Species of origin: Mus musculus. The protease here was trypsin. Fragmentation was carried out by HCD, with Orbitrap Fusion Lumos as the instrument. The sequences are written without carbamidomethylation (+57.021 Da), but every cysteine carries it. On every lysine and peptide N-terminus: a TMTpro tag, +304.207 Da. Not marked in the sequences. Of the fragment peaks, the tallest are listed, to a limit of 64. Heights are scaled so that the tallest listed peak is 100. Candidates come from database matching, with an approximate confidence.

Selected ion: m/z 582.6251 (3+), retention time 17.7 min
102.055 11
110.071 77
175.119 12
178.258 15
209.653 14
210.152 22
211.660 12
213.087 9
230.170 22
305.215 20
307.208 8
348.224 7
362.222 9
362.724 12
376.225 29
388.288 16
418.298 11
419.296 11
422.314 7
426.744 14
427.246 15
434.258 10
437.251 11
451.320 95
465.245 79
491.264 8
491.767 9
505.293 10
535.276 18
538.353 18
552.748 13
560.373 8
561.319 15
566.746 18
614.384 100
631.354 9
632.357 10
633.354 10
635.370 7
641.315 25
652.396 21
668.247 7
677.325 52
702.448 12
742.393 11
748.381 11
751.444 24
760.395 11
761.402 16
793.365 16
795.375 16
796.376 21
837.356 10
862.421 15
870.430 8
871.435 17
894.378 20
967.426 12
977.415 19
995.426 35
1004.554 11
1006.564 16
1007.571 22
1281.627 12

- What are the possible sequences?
  CPN[+0.9840]CGTHYK
Assignment confidence: 99%

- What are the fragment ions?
  614.384 [y2] | 451.320 [y1] | 465.245 [b1] | 110.071 [H immonium] | 677.325 [b3] | 995.426 [b6] | 376.225 [y3 2+] | 641.315 [y8 2+] | 751.444 [y3] | 894.378 [b5] | 305.215 [whole tag] | 977.415 [b6-H2O] | 535.276 [y6 2+] | 566.746 [b7 2+] | 427.246 [y4 2+ 13C] | 426.744 [y4 2+] | 1281.627 [y8] | 967.426 [a6] | 437.251 [a1] | 837.356 [b4] | 213.087 [internal PN[+0.9840]] | 668.247 [internal PN[+0.9840]CGTH]